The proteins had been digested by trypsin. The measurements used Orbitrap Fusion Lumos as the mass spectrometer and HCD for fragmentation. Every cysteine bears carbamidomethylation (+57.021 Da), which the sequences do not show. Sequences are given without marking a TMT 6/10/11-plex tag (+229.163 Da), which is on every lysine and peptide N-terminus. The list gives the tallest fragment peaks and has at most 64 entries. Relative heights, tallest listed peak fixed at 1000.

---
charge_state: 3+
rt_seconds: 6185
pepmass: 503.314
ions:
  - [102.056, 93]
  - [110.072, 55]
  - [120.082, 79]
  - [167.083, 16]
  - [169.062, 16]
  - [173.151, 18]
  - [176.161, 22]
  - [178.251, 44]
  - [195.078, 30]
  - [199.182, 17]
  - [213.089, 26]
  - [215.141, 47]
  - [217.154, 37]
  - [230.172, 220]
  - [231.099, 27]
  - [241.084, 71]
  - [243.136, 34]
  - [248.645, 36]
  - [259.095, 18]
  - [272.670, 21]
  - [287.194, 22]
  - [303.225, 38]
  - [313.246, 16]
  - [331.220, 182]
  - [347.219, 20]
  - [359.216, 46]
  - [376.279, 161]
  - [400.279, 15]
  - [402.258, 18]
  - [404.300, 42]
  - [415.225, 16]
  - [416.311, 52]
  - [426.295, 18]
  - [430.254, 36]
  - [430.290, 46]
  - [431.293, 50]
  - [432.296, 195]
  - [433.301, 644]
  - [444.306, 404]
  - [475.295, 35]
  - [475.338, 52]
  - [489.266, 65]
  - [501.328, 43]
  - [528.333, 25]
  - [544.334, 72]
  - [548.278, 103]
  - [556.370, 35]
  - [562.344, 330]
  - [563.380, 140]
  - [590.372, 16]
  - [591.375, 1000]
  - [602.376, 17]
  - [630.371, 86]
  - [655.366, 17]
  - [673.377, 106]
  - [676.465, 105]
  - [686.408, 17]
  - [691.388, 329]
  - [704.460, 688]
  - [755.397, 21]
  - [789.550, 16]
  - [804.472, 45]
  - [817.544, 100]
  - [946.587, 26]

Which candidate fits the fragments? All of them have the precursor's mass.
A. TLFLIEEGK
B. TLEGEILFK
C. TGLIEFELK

Choice A, TLFLIEEGK. How many b and y ions match? 12 for A, 4 for B and 3 for C.

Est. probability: 99%
Peak assignments: {"591.375": "b3", "704.460": "b4", "433.301": "y2", "444.306": "b2", "562.344": "y3", "691.388": "y4", "230.172": "intact tag", "331.220": "b1", "376.279": "y1", "563.380": "a3", "673.377": "y4-H2O", "676.465": "a4", "817.544": "b5", "102.056": "imm E", "120.082": "imm F", "544.334": "y3-H2O", "241.084": "internal EE-H2O", "416.311": "a2", "215.141": "internal IE-CO", "804.472": "y5", "303.225": "a1", "217.154": "y2²⁺", "243.136": "internal IE", "231.099": "internal EE-CO", "946.587": "b6", "272.670": "y3-H2O²⁺", "259.095": "internal EE", "426.295": "b2-H2O", "789.550": "a5"}